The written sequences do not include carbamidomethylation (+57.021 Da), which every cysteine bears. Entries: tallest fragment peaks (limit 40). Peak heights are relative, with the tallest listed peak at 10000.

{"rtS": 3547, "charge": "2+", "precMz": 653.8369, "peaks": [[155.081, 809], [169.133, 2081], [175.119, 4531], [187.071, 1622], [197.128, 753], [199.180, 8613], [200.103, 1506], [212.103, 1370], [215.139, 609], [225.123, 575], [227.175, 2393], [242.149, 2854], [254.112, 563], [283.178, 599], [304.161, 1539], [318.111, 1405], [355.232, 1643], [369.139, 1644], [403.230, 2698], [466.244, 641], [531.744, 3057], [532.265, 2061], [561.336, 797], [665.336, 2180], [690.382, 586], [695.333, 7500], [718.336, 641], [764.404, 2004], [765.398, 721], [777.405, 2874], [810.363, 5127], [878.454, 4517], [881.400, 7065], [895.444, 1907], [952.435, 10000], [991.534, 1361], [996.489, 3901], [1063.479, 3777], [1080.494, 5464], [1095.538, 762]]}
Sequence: no reliable match
Observed mass: 1305.659 Da

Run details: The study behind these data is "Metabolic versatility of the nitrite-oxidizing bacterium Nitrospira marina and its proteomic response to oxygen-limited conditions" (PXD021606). Species sampled: Nitrospira marina Nb-295. Conditions of this sample: strain: Nb-295; material: cells. The sample was digested using trypsin. Run on Q Exactive.